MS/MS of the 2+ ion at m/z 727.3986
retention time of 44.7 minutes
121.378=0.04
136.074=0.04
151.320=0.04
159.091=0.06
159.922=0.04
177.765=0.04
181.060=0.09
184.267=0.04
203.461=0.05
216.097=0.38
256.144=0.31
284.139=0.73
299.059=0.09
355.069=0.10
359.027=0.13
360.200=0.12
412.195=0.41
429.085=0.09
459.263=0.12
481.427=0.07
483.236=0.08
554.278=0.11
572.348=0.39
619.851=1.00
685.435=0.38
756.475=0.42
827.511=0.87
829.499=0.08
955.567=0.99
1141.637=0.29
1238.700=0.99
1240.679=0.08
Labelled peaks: y3 360.200, y4 459.263, y5 572.348, y6 685.435, y7 756.475, y8 827.511, y9 955.567, y10 1141.637, y11 1238.700, y11^2 619.851, b2 216.097, int. PW-CO 256.144, int. PW 284.139, int. QPW 412.195, int. PWQA 483.236, Imm-W 159.091
Top hit: SQPWQAALLVQGR 0.99
Chemical formula: C65H104N20O18
Calculated mass: 1452.7837 Da
Precursor mass error: -0.8 ppm
Organism: Homo sapiens

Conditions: Material from Homo sapiens was analysed. The spectra were recorded with HCD fragmentation.